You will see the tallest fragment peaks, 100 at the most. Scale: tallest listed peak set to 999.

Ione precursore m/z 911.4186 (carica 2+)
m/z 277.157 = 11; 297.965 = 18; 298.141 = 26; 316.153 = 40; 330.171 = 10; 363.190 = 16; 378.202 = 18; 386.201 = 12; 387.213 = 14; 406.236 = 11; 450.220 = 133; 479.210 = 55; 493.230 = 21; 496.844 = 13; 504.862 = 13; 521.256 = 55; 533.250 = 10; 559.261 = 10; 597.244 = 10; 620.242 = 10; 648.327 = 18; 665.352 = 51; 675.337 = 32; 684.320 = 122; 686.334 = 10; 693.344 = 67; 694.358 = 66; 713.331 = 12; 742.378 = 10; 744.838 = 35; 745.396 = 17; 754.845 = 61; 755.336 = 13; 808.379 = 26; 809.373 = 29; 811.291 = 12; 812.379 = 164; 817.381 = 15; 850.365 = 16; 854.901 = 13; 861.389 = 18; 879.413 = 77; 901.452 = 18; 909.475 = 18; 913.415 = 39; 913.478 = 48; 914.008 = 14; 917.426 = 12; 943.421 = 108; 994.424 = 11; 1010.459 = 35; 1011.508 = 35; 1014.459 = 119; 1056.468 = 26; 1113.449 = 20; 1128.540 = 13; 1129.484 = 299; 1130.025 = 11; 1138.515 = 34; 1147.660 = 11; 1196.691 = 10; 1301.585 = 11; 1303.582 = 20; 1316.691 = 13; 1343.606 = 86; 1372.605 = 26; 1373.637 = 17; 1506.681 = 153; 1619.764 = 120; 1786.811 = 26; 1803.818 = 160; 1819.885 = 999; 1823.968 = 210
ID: DSLYK[hydroxyisobutyryl]DAMQYASESK
Certainty: probable
Modifications: hydroxyisobutyrylation on K5; Formula: C78H120N18O30S; Backbone bonds with an ion: 11 of 14; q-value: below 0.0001; Order not shown by the fragments: D1-S2, E13-K15
Ions assigned: y3 363.190, y4 450.220, y5 521.256, y6 684.320, y7 812.379, y8 943.421, y9 1014.459, y10 1129.484, y11 1343.606, y12 1506.681, y13 1619.764, b3 316.153, b4 479.210, b5 693.344, b6 808.379, b7 879.413, b8 1010.459, b9 1138.515, b10 1301.585, b11 1372.605, y12-H2O++ 744.838, b3-H2O 298.141, b5-H2O 675.337, b7-H2O 861.389, a5 665.352, internal LY 277.157, internal YK[hydroxyisobutyryl] 378.202, internal YK[hydroxyisobutyryl]D 493.230

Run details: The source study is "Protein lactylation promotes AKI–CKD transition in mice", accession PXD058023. This sample is of Mus musculus origin. Conditions of this sample: material: kidney. enzyme=trypsin. The mass spectrometer used for acquisition was timsTOF Pro. Multiply charged fragments may be listed at their singly charged m/z, since the data were charge-deconvoluted.